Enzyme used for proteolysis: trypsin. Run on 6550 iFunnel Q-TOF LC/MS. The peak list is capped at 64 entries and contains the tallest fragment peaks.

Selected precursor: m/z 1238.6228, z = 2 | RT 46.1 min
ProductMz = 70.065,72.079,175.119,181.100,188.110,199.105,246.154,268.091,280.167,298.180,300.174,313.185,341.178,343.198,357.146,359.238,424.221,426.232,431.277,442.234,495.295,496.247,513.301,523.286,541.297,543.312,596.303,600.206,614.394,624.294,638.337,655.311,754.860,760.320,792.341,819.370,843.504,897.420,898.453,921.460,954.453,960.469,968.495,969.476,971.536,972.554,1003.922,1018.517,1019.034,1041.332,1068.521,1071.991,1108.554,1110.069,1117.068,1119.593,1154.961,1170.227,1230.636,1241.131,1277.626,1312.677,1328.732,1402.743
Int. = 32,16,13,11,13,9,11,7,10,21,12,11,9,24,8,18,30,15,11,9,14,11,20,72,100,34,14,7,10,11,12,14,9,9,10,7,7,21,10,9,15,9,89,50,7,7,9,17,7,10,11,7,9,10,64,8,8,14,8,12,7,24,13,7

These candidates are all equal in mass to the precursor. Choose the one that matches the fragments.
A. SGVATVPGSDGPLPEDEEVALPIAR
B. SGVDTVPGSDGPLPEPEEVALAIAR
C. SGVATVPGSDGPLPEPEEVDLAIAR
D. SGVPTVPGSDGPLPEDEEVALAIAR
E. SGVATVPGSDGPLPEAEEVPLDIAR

Choice D, SGVPTVPGSDGPLPEDEEVALAIAR. The counts of b and y ions that match are 4 for A, 6 for B, 4 for C, 13 for D and 4 for E.

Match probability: 99%
Peak annotations: immonium P 70.065; immonium V 72.079; y1 175.119; int. PT 199.105; y2 246.154; a4 313.185; b4 341.178; y3 359.238; b5-18 424.221; b5 442.234; a6 513.301; b6-18 523.286; b6 541.297; y6 614.394; b10 897.420; b11 954.453; y19^2+ 968.495; y9 971.536; y22-17^2+ 1108.554; y22^2+ 1117.068; y12 1312.677